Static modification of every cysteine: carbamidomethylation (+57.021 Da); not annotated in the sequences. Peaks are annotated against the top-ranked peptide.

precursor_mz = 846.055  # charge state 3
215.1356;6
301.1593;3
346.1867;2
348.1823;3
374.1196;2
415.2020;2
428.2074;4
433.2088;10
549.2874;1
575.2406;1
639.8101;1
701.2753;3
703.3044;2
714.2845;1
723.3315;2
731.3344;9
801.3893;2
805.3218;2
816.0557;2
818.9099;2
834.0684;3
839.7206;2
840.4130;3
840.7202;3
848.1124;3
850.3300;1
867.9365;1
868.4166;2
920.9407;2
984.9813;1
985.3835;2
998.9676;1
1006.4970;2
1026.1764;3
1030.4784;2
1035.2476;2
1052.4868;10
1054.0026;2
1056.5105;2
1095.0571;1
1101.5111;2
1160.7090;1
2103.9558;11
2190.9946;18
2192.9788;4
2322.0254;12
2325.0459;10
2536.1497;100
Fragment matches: y18 = 2103.9558, y18(2+) = 1052.4868, y19 +S = 2190.9946, y20 +M = 2322.0254, b2 +TL = 215.1356, b4 +MS = 433.2088, b7 +PDC = 805.3218, b4-18 = 415.2020, prec = 2536.1497, internal GSR = 301.1593
Call: TLMSPDCPGGSRPEEGVEWLYR (60%); alternatively anything else (40%)
Neutral mass: 2535.143 Da

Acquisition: The sample was obtained from Akkermansia muciniphila ATCC BAA-835. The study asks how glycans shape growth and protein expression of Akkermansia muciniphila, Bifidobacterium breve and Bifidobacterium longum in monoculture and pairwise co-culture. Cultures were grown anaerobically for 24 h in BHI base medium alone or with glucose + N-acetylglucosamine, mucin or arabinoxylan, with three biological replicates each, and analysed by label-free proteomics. Sample conditions: strain: ATCC BAA-835; treatment: monoculture; medium: BHI base medium; material: cell pellet; time: 24 h. Digestion was done with trypsin. Acquisition instrument: timsTOF Pro.